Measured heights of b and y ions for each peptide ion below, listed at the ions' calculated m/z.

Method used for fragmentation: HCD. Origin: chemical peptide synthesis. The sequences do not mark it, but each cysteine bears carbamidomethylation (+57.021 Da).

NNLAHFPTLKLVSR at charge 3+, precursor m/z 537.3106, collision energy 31
175.119(13) [y1]
229.093(92) [b2]
262.151(7) [y2]
301.703(17) [y5^2]
342.177(46) [b3]
358.245(6) [y6^2]
361.219(39) [y3]
457.295(32) [y8^2]
474.303(86) [y4]
530.829(36) [y9^2]
550.273(14) [b5]
599.359(74) [y10^2]
602.398(44) [y5]
634.877(100) [y11^2]
691.419(66) [y12^2]
697.342(16) [b6]
715.482(13) [y6]
748.441(8) [y13^2]
816.530(5) [y7]
895.442(7) [b8]
913.583(91) [y8]
1008.526(14) [b9]
1060.651(27) [y9]

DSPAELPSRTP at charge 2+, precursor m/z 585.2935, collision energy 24
116.071(4) [y1]
203.066(2) [b2]
217.118(2) [y2]
300.119(2) [b3]
371.156(7) [b4]
373.219(1) [y3]
460.251(2) [y4]
484.264(100) [y9^2]
500.199(18) [b5]
527.762(4) [b10^2]
527.780(4) [y10^2]
557.304(77) [y5]
613.283(22) [b6]
670.388(27) [y6]
799.431(16) [y7]
870.468(6) [y8]
953.469(3) [b9]
967.521(5) [y9]
1054.516(6) [b10]

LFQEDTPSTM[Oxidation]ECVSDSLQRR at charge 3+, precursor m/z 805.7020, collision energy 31
175.119(19) [y1]
261.160(38) [b2]
330.201(14) [y5^2]
389.218(18) [b3]
518.261(6) [b4]
560.780(10) [y9^2]
625.301(8) [y10^2]
633.288(5) [b5]
659.395(28) [y5]
749.343(11) [y12^2]
792.859(10) [y13^2]
841.385(100) [y14^2]
891.909(44) [y15^2]
918.420(35) [b8]
949.423(37) [y16^2]
1013.944(36) [y17^2]
1077.973(19) [y18^2]

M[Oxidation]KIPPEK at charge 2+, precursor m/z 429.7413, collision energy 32
147.113(22) [y1]
243.641(1) [b4^2]
276.138(18) [b2]
373.208(19) [y3]
389.222(33) [b3]
470.261(100) [y4]
486.274(6) [b4]
583.345(22) [y5]
711.440(4) [y6]
712.370(2) [b6]

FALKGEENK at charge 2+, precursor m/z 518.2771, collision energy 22
147.113(25) [y1]
219.113(78) [b2]
261.156(100) [y2]
332.197(29) [b3]
352.682(7) [y6^2]
390.198(14) [y3]
409.224(96) [y7^2]
444.743(47) [y8^2]
460.292(13) [b4]
517.313(3) [b5]
576.262(93) [y5]
646.356(16) [b6]
704.357(45) [y6]
775.398(59) [b7]
817.441(36) [y7]
888.479(4) [y8]
889.441(17) [b8]

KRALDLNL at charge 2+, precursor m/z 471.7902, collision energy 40
132.102(17) [y1]
235.166(1) [b4^2]
246.145(8) [y2]
285.203(6) [b2]
292.679(20) [b5^2]
349.221(6) [b6^2]
356.240(3) [b3]
406.243(3) [b7^2]
469.325(13) [b4]
584.352(100) [b5]
697.436(20) [b6]
811.478(14) [b7]
814.478(1) [y7]

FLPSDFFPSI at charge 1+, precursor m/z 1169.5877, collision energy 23
316.187(12) [y3]
463.255(21) [y4]
560.271(4) [b5]
707.340(15) [b6]
854.408(100) [b7]
909.435(62) [y8]
951.461(5) [b8]
1038.493(8) [b9]

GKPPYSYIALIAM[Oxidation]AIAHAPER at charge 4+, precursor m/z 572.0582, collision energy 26
175.119(10) [y1]
186.124(28) [b2]
397.219(9) [y7^2]
399.213(13) [y11^3]
432.738(10) [y8^2]
506.256(23) [y9^2]
541.774(100) [y10^2]
598.316(85) [y11^2]
654.858(73) [y12^2]
680.347(23) [y6]
690.377(94) [y13^2]
700.703(19) [y19^3]
746.897(8) [b14^2]
793.388(39) [b7]
864.469(10) [y8]
906.472(30) [b8]
907.487(12) [b17^2]
977.509(27) [b9]
1090.593(21) [b10]

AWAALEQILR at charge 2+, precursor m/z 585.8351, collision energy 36
175.119(18) [y1]
258.124(46) [b2]
288.203(6) [y2]
329.161(21) [b3]
400.198(4) [b4]
401.287(5) [y3]
529.346(18) [y4]
658.388(27) [y5]
771.472(33) [y6]
842.509(49) [y7]
913.547(100) [y8]

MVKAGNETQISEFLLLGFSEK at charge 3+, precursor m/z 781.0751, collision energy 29
147.113(18) [y1]
231.116(11) [b2]
276.155(6) [y2]
363.187(23) [y3]
416.205(7) [b8^2]
480.234(12) [b9^2]
510.256(20) [y4]
536.776(8) [b10^2]
567.277(100) [y5]
580.292(6) [b11^2]
644.814(7) [b12^2]
680.361(70) [y6]
718.348(11) [b13^2]
730.355(15) [b7]
774.890(7) [b14^2]
793.445(67) [y7]
831.432(14) [b15^2]
906.529(40) [y8]
959.461(32) [b9]
1053.598(36) [y9]
1072.546(14) [b10]
1182.641(20) [y10]
1269.672(59) [y11]
1288.620(11) [b12]
1382.757(19) [y12]
1435.689(10) [b13]

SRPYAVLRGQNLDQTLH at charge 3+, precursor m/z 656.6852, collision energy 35
156.077(100) [y1]
244.140(14) [b2]
269.161(11) [y2]
370.208(3) [y3]
472.277(3) [b8^2]
504.257(3) [b4]
564.817(2) [b10^2]
575.294(5) [b5]
613.294(3) [y5]
621.839(11) [b11^2]
674.362(5) [b6]
678.381(6) [b12^2]
697.381(1) [y12^2]
732.900(1) [y13^2]
735.894(63) [b13^2]
787.446(3) [b7]
799.924(17) [b14^2]
814.431(6) [y14^2]
840.421(1) [y7]
850.447(24) [b15^2]
862.958(2) [y15^2]
906.989(9) [b16^2]

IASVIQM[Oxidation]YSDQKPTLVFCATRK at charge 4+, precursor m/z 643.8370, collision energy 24
147.113(9) [y1]
185.128(49) [b2]
272.160(13) [b3]
371.229(10) [b4]
596.829(6) [y10^2]
605.314(8) [y15^3]
635.329(30) [y5]
654.326(16) [y16^3]
660.876(6) [y11^2]
697.012(31) [y17^3]
724.906(11) [y12^2]
734.706(66) [y18^3]
767.729(15) [y19^3]
782.398(12) [y6]
796.740(100) [y20^3]
820.419(40) [y21^3]
825.935(14) [y14^2]
907.467(14) [y15^2]
922.470(9) [b8]
980.985(6) [y16^2]
1045.014(7) [y17^2]

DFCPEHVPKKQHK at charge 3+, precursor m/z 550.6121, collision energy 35
147.113(49) [y1]
263.103(24) [b2]
284.172(12) [y2]
383.240(13) [y6^2]
412.230(8) [y3]
423.133(14) [b3]
501.304(12) [y8^2]
540.325(8) [y4]
565.825(9) [y9^2]
614.352(100) [y10^2]
694.367(56) [y11^2]
765.473(81) [y6]
864.541(9) [y7]